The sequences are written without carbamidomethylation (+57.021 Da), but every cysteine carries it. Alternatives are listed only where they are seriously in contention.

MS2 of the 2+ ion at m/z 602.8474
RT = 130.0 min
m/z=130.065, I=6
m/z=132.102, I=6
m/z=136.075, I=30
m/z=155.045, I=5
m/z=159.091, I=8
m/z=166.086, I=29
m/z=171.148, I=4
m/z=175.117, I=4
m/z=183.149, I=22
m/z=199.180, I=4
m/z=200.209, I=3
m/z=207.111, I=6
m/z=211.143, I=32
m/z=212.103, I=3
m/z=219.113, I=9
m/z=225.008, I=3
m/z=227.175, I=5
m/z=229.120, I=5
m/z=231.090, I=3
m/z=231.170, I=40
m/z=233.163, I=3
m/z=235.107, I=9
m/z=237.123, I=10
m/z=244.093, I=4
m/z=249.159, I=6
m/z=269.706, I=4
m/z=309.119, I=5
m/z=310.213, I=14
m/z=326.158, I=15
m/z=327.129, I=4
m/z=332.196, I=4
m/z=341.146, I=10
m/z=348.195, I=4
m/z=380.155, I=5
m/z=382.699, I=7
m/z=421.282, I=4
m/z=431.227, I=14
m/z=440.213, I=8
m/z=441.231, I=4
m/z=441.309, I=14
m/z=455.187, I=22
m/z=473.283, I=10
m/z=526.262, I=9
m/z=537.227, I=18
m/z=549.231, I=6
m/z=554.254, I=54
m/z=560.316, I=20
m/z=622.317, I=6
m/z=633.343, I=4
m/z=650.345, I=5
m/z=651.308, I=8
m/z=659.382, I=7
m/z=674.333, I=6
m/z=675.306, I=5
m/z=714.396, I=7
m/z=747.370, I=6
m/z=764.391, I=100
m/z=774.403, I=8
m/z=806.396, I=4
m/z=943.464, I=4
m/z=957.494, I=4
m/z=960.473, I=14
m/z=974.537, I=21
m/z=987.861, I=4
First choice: NPDQVPIPIVL
Conf.: high
Modified residues: none
Molecular formula: C56H93N13O16
Calculated mass: 1203.6863 Da
Precursor error: -5.0 ppm
Source protein: Rho GTPase-activating protein 1 (Arhgap1, G3GYJ1)
Protein's organism: Cricetulus griseus
Precursor neutral mass: 1203.680 Da
Order not shown by the fragments: N1-P2, P8-I9
Fragment ions: 132.10 is y1 | 231.17 is y2 | 441.31 is y4 | 212.10 is b2 | 327.13 is b3 | 455.19 is b4 | 554.25 is b5 | 651.31 is b6 | 764.39 is b7 | 309.12 is b3-H2O | 537.23 is b5-NH3 | 747.37 is b7-NH3 | 957.49 is b9-NH3 | 526.26 is a5 | 183.15 is int(PI-CO) | 211.14 is int(PI) | 244.09 is int(DQ) | 310.21 is int(VPI) | 341.15 is int(PDQ) | 421.28 is int(PIPI) | 440.21 is int(PDQV) | 650.35 is int(PDQVPI)

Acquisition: Origin (species): Cricetulus griseus. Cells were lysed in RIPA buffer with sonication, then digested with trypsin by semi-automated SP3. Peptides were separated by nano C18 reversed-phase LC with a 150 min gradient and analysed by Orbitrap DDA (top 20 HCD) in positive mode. The sample: strain: CHO-K1 (monoclonal antibody producing); material: cells; medium: SFM-II; treatment: temperature shift to 31 °C. Proteolytic enzyme: trypsin. For these measurements the instrument was Orbitrap Eclipse and fragmentation was done by HCD.